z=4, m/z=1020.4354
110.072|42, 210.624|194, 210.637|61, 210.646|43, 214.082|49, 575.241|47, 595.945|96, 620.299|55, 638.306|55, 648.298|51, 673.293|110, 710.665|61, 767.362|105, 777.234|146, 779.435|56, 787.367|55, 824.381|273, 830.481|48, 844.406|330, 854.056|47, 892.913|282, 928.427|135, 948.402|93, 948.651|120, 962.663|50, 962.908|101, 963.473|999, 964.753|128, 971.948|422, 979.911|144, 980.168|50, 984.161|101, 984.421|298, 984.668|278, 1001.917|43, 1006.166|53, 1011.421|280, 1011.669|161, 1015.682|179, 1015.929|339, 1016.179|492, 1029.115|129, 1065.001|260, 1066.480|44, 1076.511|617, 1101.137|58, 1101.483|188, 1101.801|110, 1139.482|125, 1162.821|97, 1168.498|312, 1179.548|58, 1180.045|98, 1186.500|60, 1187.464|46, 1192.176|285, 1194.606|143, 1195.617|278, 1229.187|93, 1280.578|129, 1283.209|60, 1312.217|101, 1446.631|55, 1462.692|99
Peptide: GSSGSQASDSEGHSEDSDTQSVSAHGQAGPHQQSHQESTR at M+1
How sure: good
Elemental formula: C157H241N57O72
Monoisotopic mass: 4076.6949 Da
Backbone bonds with an ion: 16 of 39
Protein match: Filaggrin (FLG, P20930)
Observed mass: 4077.712 Da (M+1 peak)
Annotation: 110.072 -> imm H, 214.082 -> b3-H2O, 575.241 -> b7, 620.299 -> y5, 648.298 -> y18^3, 787.367 -> y14-NH3^2, 824.381 -> y15^2, 854.056 -> y24^3, 892.913 -> y16^2, 928.427 -> y17^2, 971.948 -> y18^2, 984.161 -> y38^4, 984.421 -> y38^4 isotope, 984.668 -> y38^4 2nd isotope, 1015.682 -> p-H2O^4, 1015.929 -> p-NH3^4, 1016.179 -> p-NH3^4 isotope, 1029.115 -> y29^3, 1065.001 -> y20^2, 1101.137 -> y31^3, 1139.482 -> y32^3, 1168.498 -> y33^3, 1179.548 -> y22^2, 1180.045 -> y22^2 isotope, 1187.464 -> b13, 1192.176 -> y34^3, 1280.578 -> y24^2, 1462.692 -> y13

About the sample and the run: This one is from Homo sapiens. Experimental condition: material: stimulated saliva; extract: LysC and trypsin digest; method: nano-LC C18 reversed phase, Q Exactive HF, top12 DDA HCD. The sample was digested using trypsin. The method of fragmentation was HCD.